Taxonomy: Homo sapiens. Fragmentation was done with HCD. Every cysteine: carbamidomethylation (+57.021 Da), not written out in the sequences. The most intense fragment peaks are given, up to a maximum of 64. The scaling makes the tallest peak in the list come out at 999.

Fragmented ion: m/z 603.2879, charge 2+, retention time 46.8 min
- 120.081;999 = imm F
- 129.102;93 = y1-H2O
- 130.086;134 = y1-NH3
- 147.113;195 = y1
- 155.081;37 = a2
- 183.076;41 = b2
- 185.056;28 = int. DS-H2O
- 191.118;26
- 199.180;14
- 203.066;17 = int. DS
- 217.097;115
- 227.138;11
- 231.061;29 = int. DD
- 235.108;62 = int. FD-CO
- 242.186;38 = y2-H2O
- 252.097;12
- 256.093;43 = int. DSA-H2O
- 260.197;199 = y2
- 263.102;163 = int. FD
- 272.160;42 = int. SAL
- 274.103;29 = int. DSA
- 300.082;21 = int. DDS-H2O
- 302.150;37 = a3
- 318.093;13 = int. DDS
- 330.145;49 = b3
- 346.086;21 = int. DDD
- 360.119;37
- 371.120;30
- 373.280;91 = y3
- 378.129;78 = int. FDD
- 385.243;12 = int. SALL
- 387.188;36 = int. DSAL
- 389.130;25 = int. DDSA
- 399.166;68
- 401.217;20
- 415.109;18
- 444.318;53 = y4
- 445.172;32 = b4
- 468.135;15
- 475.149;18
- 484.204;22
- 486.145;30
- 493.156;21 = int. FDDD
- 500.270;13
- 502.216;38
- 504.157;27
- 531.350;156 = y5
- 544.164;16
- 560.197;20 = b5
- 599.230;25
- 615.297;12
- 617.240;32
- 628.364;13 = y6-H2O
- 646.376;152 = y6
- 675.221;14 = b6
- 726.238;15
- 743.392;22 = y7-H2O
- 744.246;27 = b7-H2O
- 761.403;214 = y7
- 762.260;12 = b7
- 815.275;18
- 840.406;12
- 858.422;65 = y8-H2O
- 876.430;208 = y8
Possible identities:
* [Gln->pyro-Glu]-QAFDDDSALLK - 0.99
Modified residues: cyclisation to pyroglutamate on the N-terminus
Molecular formula: C53H80N12O20
Theoretical neutral mass: 1204.5612 Da
Matched intensity: 85%
Cleavages seen: 9 of 10
Source protein: Deoxyhypusine hydroxylase (DOHH, Q9BU89)
Location: 45-55
Protein's organism: Homo sapiens
Order taken from the database: Q1-A2